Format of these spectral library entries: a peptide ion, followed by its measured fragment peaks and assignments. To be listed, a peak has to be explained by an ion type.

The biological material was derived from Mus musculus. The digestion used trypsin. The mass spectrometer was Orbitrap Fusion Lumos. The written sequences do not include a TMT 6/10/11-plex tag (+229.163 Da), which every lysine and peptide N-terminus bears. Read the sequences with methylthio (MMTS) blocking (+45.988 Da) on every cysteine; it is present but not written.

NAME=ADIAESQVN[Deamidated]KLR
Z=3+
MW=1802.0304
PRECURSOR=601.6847
101.071: 423 <imm(Q)>
102.055: 768 <imm(E)>
158.092: 522 <y1-NH3>
175.119: 2157 <y1>
216.098: 328 <internal SQ>
230.170: 6857 <cleaved tag>
273.212: 880 <a1>
288.202: 615 <y2>
301.207: 743 <b1>
323.234: 10000 <y3++>
372.234: 847 <y4-NH3++>
380.747: 4791 <y4++>
416.234: 3257 <b2>
430.282: 351 <y5++>
471.349: 429 <internal KL>
473.291: 287 <internal N[Deamidated]K>
501.324: 387 <a3>
529.318: 2238 <b3>
537.827: 2530 <y7++>
586.377: 335 <internal N[Deamidated]KL>
595.679: 1078 <p-H2O+++>
628.435: 501 <y3-NH3>
637.867: 361 <y9++>
645.461: 1153 <y3>
694.409: 2358 <y10++>
701.403: 364 <a5>
729.398: 3094 <b5>
743.461: 1173 <y4-NH3>
751.922: 855 <y11++>
758.425: 951 <b10++>
760.488: 1744 <y4>
798.419: 319 <b6-H2O>
816.432: 1255 <b6>
842.530: 363 <y5-NH3>
859.557: 411 <y5>
916.496: 418 <a7>
926.479: 753 <b7-H2O>
944.488: 2171 <b7>
1043.555: 802 <b8>
1074.649: 320 <y7>
1158.583: 2384 <b9>
1274.727: 289 <y9>
Match confidence: 0.99

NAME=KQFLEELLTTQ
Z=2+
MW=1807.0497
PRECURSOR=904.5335
102.055: 110 <imm(E)>
120.081: 209 <imm(F)>
175.107: 111 <internal TT-CO>
185.092: 341 <internal TT-H2O>
203.102: 312 <internal TT>
215.139: 153 <internal LT>
230.170: 898 <cleaved tag>
231.097: 279 <y2-NH3>
248.124: 134 <y2>
372.176: 106 <internal LEE>
552.844: 2561 <b5++>
587.429: 293 <b1>
617.366: 10000 <b6++>
664.902: 197 <b7-H2O++>
673.908: 6899 <b7++>
715.486: 277 <b2>
721.444: 153 <b8-H2O++>
730.450: 2573 <b8++>
771.968: 2014 <b9-H2O++>
780.973: 547 <b9++>
822.490: 142 <b10-H2O++>
834.562: 158 <a3>
862.554: 382 <b3>
947.642: 164 <a4>
975.637: 270 <b4>
1104.681: 670 <b5>
1205.728: 274 <a6>
1233.723: 1127 <b6>
1318.813: 260 <a7>
1346.806: 670 <b7>
1459.890: 296 <b8>
Match confidence: 0.99

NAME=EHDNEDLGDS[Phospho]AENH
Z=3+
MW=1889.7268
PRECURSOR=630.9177
102.055: 383 <imm(E)>
110.071: 3474 <imm(H)>
230.170: 2305 <cleaved tag>
244.093: 502 <internal NE>
245.076: 486 <internal ED>
248.639: 2046 <b2++>
252.109: 504 <y2-H2O>
253.093: 932 <y2-NH3>
270.120: 1135 <y2>
306.153: 4458 <b3++>
331.219: 444 <a1>
354.661: 1830 <b4-NH3++>
359.213: 1936 <b1>
363.175: 4832 <b4++>
399.162: 554 <y3>
419.183: 629 <b5-NH3++>
427.696: 3237 <b5++>
468.278: 494 <a2>
470.199: 1021 <y4>
476.204: 2369 <b6-H2O++>
476.697: 4502 <b6-NH3++>
485.210: 10000 <b6++>
496.272: 2861 <b2>
539.219: 618 <y5-H3PO4>
541.751: 1068 <b7++>
611.299: 3135 <b3>
654.247: 1256 <y6-H3PO4>
711.269: 5879 <b10++>
725.340: 619 <b4>
809.248: 810 <y7>
824.353: 1998 <y8-H3PO4>
854.385: 520 <b5>
939.379: 1183 <y9-H3PO4>
952.386: 784 <b6-NH3>
969.411: 2708 <b6>
Match confidence: 0.99

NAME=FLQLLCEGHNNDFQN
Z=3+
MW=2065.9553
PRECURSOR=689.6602
101.071: 1194 <imm(Q)>
102.055: 915 <imm(E)>
110.071: 3308 <imm(H)>
120.081: 5255 <imm(F)>
133.061: 4731 <y1>
167.093: 618 <internal GH-CO>
195.087: 523 <internal GH>
230.170: 6186 <cleaved tag>
242.150: 408 <internal LQ>
243.109: 1933 <y2-H2O>
244.093: 2204 <y2-NH3>
252.109: 461 <internal HN>
261.120: 805 <y2>
276.134: 416 <internal FQ>
344.121: 433 <internal NND>
349.244: 646 <a1>
377.239: 2320 <b1>
462.328: 422 <a2>
473.128: 471 <internal CEGH>
481.179: 1162 <internal HNND>
490.323: 3270 <b2>
590.387: 618 <a3>
618.382: 9601 <b3>
658.840: 1393 <b9++>
703.471: 869 <a4>
715.860: 2094 <b10++>
731.466: 8265 <b4>
772.882: 1443 <b11++>
821.389: 764 <b12-H2O++>
821.883: 3667 <b12-NH3++>
830.395: 10000 <b12++>
844.550: 4199 <b5>
895.417: 659 <b13-NH3++>
903.929: 829 <b13++>
993.547: 1805 <b6>
1094.593: 493 <a7>
1122.589: 2094 <b7>
1179.610: 3758 <b8>
Match confidence: 0.99